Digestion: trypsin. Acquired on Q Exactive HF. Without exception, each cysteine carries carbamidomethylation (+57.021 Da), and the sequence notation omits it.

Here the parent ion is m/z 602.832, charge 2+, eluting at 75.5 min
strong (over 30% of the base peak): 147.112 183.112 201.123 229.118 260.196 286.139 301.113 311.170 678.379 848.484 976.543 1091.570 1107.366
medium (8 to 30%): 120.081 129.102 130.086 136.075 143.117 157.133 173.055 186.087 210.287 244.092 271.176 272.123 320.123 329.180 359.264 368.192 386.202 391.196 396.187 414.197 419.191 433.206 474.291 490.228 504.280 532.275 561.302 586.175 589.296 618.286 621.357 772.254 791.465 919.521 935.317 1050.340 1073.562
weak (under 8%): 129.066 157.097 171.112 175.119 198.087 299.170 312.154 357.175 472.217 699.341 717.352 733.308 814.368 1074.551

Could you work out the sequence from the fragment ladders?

With a charge of 2+, the precursor at m/z 602.832 amounts to 1203.649 Da as a neutral molecule.

y ions: C-terminus first, starting mass water plus a proton (19.018):
y1 147.112: +128.094 = K
y2 260.196: +113.084 = L/I
y3 359.264: +99.068 = V
y4 474.291: +115.027 = D
y5 621.357: +147.066 = F
y6 678.379: +57.022 = G
y7 791.465: +113.086 = L/I
y8 848.484: +57.019 = G
y9 919.521: +71.037 = A
y10 976.543: +57.022 = G
y11 1091.570: +115.027 = D
The whole peptide (MH+) lies 113.09 above the last y ion, matching L/I

Start at 1.007 (a proton) and follow the b series from the N-terminus:
b2 229.118: +228.111 = a gap that fits D + L/I, or E + V, or M + P (order open)
b3 286.139: +57.021 = G
b4 357.175: +71.036 = A
b5 414.197: +57.022 = G

Record: peptide IDGAGLGFDVLK, matched; mass 1203.650 Da, calculated. The steps do not tell L from I, so the letters chosen there are not shown by the ladders.

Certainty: 0.99
Peak annotations:
- y1, 147.112
- y2, 260.196
- y3, 359.264
- y4, 474.291
- y5, 621.357
- y6, 678.379
- y7, 791.465
- y8, 848.484
- y9, 919.521
- y10, 976.543
- y11, 1091.570
- b2, 229.118
- b3, 286.139
- b4, 357.175
- b5, 414.197
- y1-H2O, 129.102
- y1-NH3, 130.086
- y11-H2O, 1073.562
- y11-NH3, 1074.551
- b5-H2O, 396.187
- a2, 201.123
- a4, 329.180
- a5, 386.202
- internal-GA, 129.066
- internal-GL-CO, 143.117
- internal-GL, 171.112
- internal-DG, 173.055
- internal-GAG, 186.087
- internal-DGA, 244.092
- internal-GAGL, 299.170
- internal-DGAG, 301.113
- internal-GFD, 320.123
- internal-GFDV, 419.191
- internal-LGFD, 433.206
- Imm-F, 120.081